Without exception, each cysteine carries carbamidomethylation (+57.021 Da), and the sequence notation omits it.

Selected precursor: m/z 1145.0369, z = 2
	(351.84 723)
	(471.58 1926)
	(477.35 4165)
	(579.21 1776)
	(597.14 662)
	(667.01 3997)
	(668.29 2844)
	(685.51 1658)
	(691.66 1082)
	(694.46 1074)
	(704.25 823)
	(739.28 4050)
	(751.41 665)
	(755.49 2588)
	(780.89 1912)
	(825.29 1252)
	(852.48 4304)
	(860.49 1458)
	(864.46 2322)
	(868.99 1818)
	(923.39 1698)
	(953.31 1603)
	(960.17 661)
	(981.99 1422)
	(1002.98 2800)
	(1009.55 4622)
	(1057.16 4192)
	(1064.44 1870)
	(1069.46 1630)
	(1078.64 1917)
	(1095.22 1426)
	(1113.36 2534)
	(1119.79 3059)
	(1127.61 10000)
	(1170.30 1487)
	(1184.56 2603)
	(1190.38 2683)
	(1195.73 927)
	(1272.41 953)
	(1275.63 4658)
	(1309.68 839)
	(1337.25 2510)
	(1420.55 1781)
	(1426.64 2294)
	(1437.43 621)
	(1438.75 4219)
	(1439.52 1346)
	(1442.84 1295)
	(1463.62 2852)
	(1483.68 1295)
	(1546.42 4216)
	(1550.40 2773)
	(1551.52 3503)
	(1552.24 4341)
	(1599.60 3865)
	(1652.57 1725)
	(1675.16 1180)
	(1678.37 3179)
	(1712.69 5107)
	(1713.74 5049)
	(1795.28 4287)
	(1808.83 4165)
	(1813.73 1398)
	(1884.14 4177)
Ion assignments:
- 477.35: y_4
- 1437.43: y_12
- 597.14: b_5
- 668.29: b_6 +A
- 739.28: b_7 +A
- 852.48: b_8 +I
- 1064.44: y_9-NH3
- 1420.55: y_12-NH3
- 351.84: b_3-NH3
- 579.21: b_5-H2O
- 1309.68: a_12
Best hit: [Delta:H(2)C(2)]-NNNIDAAIENIENM[Oxidation]LTSENK [low]

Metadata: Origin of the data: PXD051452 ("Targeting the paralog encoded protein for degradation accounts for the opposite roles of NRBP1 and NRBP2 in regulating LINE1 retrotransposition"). Species: Homo sapiens. Recorded for this sample: strain: MCF-7; material: cells; extract: immunoprecipitate, in-gel trypsin digest. Proteolysis was carried out with trypsin. Expect fragment mass errors of up to 0.5 m/z.